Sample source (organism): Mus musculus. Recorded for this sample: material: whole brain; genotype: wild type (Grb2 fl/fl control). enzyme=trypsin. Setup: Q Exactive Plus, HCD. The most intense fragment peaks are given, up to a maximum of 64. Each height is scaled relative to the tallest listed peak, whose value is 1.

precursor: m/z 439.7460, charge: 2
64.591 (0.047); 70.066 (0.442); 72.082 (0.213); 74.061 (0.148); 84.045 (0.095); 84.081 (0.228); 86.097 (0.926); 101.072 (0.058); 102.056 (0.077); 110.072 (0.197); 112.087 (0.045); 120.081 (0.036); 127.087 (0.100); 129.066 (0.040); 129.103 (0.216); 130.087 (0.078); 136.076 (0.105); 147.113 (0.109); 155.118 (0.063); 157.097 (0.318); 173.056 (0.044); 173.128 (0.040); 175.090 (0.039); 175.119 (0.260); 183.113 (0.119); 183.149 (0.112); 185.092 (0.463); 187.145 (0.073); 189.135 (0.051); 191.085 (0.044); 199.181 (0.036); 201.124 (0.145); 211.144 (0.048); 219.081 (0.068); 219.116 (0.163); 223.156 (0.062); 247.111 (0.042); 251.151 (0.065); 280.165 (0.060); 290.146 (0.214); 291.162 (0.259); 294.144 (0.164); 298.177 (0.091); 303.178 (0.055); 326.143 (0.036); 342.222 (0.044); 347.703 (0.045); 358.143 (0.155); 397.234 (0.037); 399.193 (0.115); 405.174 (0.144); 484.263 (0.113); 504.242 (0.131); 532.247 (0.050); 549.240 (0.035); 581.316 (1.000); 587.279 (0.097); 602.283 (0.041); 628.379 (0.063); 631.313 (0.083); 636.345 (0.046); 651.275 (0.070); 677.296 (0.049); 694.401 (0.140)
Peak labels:
y1: 175.119
y4: 581.316
y4^2+: 291.162
y5: 694.401
y5^2+: 347.703
b2: 185.092
b3: 298.177
b3-H2O: 280.165
a2: 157.097
internal-PI-CO: 183.149
internal-PI: 211.144
P immonium: 70.066
L/I immonium: 86.097
R-NH3 immonium: 112.087
Y immonium: 136.076
Peptide candidates: {"SPIYRSR": "less likely, 35%", "anything else": "more likely than not, 65%"}